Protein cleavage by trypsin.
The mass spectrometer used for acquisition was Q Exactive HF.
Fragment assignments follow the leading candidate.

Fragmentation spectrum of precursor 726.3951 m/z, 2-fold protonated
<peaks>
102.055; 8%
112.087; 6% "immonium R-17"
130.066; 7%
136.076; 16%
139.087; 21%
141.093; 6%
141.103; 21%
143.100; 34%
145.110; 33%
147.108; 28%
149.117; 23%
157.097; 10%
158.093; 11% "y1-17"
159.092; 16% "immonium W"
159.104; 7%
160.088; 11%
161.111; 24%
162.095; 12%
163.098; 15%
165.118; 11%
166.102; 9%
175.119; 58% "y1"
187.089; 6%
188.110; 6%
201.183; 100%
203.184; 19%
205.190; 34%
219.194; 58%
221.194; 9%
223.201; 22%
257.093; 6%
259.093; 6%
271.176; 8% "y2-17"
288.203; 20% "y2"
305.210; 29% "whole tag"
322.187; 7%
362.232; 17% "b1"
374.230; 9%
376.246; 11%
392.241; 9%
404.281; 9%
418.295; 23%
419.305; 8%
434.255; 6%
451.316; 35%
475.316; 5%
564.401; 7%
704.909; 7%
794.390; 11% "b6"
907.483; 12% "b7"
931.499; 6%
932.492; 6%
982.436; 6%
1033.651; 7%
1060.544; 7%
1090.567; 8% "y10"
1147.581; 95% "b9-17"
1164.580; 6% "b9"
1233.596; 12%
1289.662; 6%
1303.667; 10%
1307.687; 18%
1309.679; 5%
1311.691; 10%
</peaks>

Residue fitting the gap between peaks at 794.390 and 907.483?
Here the gap is 113.093, a match for leucine or isoleucine (L/I) with its residue mass of 113.084.

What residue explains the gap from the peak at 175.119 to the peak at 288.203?
The residue mass of leucine or isoleucine (L/I) is 113.084, which matches the gap of 113.084.

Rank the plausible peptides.
* (itraq8)-GGSSSNLWALR: very strong, 99%

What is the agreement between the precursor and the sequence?
A theoretical m/z of 726.3990 puts the error at -5.4 ppm.

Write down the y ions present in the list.
y1, y2 and y10.

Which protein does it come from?
Adducin 2 (beta) (A0A3Q1EBH0), residues 66 to 76; the same sequence is also encoded elsewhere (other genes: 1).